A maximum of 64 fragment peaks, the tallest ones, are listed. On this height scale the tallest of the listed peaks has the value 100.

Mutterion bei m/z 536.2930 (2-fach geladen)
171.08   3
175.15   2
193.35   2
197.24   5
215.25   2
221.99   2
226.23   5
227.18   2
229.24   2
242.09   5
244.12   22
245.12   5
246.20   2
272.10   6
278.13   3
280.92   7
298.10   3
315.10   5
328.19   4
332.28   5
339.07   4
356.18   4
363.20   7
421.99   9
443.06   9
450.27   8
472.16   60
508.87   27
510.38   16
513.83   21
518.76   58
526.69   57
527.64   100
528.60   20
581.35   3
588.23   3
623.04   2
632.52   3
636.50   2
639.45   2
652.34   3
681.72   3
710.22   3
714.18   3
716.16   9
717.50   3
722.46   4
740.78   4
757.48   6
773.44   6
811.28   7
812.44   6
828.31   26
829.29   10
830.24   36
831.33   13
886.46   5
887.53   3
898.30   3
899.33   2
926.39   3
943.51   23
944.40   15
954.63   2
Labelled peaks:
y2: 244.12
y3: 315.10
y4: 443.06
y6: 716.16
y7: 830.24
y8: 943.51
y8++: 472.16
b2: 242.09
b3: 356.18
b6: 757.48
b7: 828.31
y3-NH3: 298.10
y8-NH3: 926.39
b3-NH3: 339.07
b7-NH3: 811.28
a3: 328.19
b7 M+1: 829.29
y7 M+1: 831.33
y8 M+1: 944.40
Suggested sequence: KLNE[+57.0215]SQAPK
ID confidence: 90%
Also possible: none found
Formula: C45H78N14O16 | Calculated monoisotopic mass: 1070.5720 Da | Matched intensity: 37% | Bonds covered: 6 of 8 | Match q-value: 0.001 | Species: Staphylococcus aureus | Observed mass: 1070.571 Da

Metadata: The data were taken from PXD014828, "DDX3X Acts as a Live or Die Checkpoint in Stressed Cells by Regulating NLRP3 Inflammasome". Derived from Mus musculus. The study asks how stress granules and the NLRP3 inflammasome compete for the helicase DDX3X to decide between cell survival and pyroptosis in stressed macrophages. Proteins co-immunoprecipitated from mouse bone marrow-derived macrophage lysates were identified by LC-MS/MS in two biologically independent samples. Recorded for this sample: material: bone marrow-derived macrophages; extract: antibody immunoprecipitate, in-gel trypsin/LysC digest. The protein sample was treated with trypsin for digestion. Measurements were performed with Q Exactive as the instrument. Expect fragment mass errors of up to 0.5 m/z.